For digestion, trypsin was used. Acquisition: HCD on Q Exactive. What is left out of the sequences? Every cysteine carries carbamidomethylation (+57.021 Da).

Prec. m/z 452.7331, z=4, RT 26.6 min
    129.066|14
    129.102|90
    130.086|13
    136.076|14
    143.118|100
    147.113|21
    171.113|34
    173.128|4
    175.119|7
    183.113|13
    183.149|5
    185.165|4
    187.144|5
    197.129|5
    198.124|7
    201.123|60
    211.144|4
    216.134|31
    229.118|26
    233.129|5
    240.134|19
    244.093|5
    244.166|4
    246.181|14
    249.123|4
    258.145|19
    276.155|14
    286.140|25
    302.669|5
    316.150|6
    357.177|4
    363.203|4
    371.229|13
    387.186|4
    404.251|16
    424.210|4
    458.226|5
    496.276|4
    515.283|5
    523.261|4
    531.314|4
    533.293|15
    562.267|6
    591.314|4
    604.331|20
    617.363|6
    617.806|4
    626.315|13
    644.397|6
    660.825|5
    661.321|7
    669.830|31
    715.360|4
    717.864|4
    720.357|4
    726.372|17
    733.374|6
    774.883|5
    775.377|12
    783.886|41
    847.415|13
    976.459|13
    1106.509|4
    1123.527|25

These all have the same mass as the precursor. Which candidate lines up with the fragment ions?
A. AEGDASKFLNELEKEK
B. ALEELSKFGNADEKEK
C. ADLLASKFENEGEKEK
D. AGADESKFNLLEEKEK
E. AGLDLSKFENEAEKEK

Candidate E.

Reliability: very strong
Interpreted peaks:
129.07 b_2
129.10 y_1-H2O
130.09 y_1-NH3
147.11 y_1
258.15 y_2-H2O
276.16 y_2
286.14 int. GLD
302.67 y_5^2
316.15 int. DLS
357.18 b_4
363.20 int. SKF
387.19 int. EKE
404.25 y_3
424.21 y_7^2
458.23 int. EAEK
515.28 y_4-H2O
533.29 y_4
562.27 y_9^2
604.33 y_5
617.81 y_10-NH3^2
626.32 y_10^2
660.83 y_11-H2O^2
661.32 y_11-NH3^2
669.83 y_11^2
715.36 y_6-H2O
717.86 y_12-NH3^2
726.37 y_12^2
733.37 y_6
774.88 y_13-H2O^2
775.38 y_13-NH3^2
783.89 y_13^2
847.42 y_7
976.46 y_8
1106.51 y_9-NH3
1123.53 y_9